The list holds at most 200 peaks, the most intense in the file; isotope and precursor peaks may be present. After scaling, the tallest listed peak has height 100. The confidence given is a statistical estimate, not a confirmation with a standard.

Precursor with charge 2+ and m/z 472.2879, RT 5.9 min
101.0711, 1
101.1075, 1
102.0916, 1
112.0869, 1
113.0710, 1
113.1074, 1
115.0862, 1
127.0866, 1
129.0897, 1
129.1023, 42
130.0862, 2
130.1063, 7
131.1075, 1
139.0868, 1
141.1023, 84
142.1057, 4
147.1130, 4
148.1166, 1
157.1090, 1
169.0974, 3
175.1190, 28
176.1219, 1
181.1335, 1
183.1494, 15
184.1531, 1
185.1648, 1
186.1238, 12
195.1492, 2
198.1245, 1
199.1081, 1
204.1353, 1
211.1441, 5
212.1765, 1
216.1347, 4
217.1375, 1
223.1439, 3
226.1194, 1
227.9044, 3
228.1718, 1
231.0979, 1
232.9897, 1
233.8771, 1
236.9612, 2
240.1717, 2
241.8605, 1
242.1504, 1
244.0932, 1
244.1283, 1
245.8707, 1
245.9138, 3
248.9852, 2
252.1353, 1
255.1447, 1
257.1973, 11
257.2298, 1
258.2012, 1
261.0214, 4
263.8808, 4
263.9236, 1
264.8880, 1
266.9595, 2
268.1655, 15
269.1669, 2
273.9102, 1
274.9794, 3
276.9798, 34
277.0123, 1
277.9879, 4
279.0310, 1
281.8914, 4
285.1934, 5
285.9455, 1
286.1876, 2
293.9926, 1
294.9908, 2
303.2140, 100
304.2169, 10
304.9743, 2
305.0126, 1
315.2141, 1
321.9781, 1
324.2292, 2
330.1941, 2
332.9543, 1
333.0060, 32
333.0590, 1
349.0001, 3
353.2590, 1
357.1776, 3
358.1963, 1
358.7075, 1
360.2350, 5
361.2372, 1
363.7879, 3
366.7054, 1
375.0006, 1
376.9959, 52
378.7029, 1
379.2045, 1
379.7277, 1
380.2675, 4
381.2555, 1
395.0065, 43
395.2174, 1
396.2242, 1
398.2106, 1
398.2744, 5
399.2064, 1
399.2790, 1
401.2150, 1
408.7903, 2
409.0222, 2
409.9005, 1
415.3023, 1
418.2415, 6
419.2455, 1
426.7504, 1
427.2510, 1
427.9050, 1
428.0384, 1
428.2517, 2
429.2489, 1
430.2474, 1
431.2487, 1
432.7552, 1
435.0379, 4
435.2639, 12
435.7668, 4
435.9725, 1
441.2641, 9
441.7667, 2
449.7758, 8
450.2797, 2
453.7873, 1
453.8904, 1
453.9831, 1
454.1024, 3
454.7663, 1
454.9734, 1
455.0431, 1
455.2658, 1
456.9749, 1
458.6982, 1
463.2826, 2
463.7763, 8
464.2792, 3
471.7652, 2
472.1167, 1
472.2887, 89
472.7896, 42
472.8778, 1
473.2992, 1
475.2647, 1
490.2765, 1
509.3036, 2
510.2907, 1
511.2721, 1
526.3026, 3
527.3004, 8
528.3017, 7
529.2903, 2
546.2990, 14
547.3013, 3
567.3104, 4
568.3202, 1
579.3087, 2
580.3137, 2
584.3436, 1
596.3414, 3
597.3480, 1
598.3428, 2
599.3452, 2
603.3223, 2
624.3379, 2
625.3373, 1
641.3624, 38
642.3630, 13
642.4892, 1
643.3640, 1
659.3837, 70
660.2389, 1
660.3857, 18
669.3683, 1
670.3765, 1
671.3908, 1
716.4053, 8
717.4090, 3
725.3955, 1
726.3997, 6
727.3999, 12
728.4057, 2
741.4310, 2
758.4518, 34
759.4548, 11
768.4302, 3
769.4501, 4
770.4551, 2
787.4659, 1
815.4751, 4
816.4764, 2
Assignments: 303.2140 = y2 | 472.2887 = p^2 | 659.3837 = y5 | 472.7896 = p^2 13C | 641.3624 = b5 | 758.4518 = y6 | 175.1190 = y1 | 660.3857 = y5 13C | 268.1655 = b2-17 | 546.2990 = y4 | 642.3630 = b5 13C | 257.1973 = a2 | 759.4548 = y6 13C | 304.2169 = y2 13C | 463.7763 = p-17^2 | 418.2415 = y3 | 285.1934 = b2 | 398.2744 = b3 | 380.2675 = b3-18 | 769.4501 = b6 | 216.1347 = DK-28 internal | 357.1776 = LQD internal | 464.2792 = p-17^2 13C | 547.3013 = y4 13C | 286.1876 = y2-17 | 463.2826 = p-18^2 | 330.1941 = y5^2 | 269.1669 = b2-17 13C | 624.3379 = b5-17 | 741.4310 = y6-17 | 509.3036 = b4-17 | 770.4551 = b6 13C | 399.2790 = b3 13C | 217.1375 = DK-28 internal 13C | 379.7277 = y6^2 | 101.1075 = immonium K | 112.0869 = immonium R-17 | 258.2012 = a2 13C | 419.2455 = y3 13C | 101.0711 = immonium Q | 625.3373 = b5-17 13C | 244.0932 = QD internal | 643.3640 = b5 13C2 | 401.2150 = y3-17 | 244.1283 = DK internal | 157.1090 = y1-18 | 176.1219 = y1 13C | 242.1504 = LQ internal
Best candidate: K[Carbamidomethyl]VLQDKR, probability 0.70; else [Carbamidomethyl]-KVLQDKR, probability 0.20
The fragments leave the site open.

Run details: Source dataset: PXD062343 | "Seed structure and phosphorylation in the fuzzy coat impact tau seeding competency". Sample species: Homo sapiens. In vitro kinase reaction (2.5 h, 30 °C); SDS-PAGE band excised, reduced, alkylated, in-gel trypsin digest; nano C18 LC (30 min gradient) on Orbitrap Exploris 480, DDA with HCD; phosphosite search with Proteome Discoverer. The sample: treatment: GSK3 beta + SAPK4 (MAPK13) + CK1 delta kinases. Digestion enzyme: trypsin. These are HCD spectra acquired on Orbitrap Exploris 480.